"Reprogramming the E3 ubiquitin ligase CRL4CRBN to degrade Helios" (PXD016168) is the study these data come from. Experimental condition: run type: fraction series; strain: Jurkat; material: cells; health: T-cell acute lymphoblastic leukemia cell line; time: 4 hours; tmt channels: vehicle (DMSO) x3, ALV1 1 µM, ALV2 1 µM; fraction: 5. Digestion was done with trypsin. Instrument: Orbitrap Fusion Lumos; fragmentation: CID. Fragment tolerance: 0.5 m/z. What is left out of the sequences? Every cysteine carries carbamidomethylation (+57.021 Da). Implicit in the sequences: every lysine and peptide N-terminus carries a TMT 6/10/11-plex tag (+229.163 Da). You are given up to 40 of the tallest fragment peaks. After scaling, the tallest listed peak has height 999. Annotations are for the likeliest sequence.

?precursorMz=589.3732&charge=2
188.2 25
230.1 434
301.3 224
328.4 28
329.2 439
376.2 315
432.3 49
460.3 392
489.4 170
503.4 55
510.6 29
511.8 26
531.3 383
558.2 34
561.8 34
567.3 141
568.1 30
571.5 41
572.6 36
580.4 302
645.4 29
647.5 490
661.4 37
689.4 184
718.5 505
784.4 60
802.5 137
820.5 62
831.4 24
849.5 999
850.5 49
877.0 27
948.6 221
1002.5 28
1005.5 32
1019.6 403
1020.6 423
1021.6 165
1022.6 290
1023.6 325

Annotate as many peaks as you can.
y1 = 376.2, y2 = 489.4, y4 = 647.5, y5 = 718.5, y6 = 849.5, b1 = 329.2, b2 = 460.3, b3 = 531.3, b5 = 689.4, b6 = 802.5, y6-H2O = 831.4, b6-H2O = 784.4, a1 = 301.3, a2 = 432.3, a3 = 503.4, a5 = 661.4, p-H2O++ = 580.4, y6 M+1 = 850.5

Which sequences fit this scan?
VMAGTLK (98%)

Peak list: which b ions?
b1, b2, b3, b5 and b6.